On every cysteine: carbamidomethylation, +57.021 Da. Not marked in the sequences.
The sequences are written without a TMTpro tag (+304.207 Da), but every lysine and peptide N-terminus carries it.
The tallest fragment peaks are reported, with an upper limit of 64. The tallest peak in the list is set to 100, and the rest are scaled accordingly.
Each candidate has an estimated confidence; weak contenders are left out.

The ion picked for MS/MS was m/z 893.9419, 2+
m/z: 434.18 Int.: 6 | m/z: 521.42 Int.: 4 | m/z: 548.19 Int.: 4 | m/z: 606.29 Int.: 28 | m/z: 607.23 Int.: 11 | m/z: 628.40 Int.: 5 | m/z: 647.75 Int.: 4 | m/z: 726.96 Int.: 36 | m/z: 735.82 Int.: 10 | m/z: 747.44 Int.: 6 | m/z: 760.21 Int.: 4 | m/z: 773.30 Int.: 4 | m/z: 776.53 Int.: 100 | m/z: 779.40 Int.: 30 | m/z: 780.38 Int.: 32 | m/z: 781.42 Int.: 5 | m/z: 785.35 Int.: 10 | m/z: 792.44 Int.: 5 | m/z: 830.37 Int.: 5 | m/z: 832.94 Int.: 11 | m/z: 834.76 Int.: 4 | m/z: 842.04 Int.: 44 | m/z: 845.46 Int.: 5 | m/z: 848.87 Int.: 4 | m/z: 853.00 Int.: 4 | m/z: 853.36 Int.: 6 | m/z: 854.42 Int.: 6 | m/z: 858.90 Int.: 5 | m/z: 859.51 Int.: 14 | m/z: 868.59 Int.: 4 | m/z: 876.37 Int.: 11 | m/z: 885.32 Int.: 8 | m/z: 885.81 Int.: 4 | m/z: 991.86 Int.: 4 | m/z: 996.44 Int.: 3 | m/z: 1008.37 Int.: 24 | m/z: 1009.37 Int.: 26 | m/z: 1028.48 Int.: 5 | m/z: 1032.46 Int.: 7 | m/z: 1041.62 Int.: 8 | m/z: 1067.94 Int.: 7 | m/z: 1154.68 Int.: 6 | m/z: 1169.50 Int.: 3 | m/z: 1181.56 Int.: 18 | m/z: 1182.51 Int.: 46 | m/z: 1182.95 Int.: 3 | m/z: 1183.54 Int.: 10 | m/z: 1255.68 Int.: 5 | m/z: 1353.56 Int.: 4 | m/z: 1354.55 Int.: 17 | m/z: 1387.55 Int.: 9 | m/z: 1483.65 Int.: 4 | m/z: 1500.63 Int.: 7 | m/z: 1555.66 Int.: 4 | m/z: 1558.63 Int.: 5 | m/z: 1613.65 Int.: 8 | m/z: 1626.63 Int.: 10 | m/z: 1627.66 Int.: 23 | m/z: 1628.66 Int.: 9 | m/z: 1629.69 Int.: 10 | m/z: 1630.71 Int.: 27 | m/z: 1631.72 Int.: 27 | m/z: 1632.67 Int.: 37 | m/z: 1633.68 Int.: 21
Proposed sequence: EGDWTDCFALLR (confidence 0.90)
Elemental formula: C73[13C]7H120N18[15N]2O24S | Calculated mass: 1785.8681 Da | Precursor error: +0.7 ppm | Intensity explained: 16% | Cleavages seen: 4 of 11 | Protein match: Uncharacterized protein (KY5_5426c, A0A291QG30)
Interpreted peaks: 779.40 is y_6, 606.29 is b_3, 1008.37 is b_6, 1181.56 is y_9, 876.37 is y_7-H2O or b_5-NH3, 607.23 is b_3 M+1, 434.18 is b_1, 792.44 is b_4, 1353.56 is y_11

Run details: This sample is of Streptomyces formicae origin. Conditions of this sample: material: whole-cell biomass; medium: SFM agar; time: 5 days growth. The proteins had been digested by trypsin. The measurements used Orbitrap Eclipse as the mass spectrometer and CID for fragmentation. Fragment masses are of low resolution, good to about 0.5 m/z.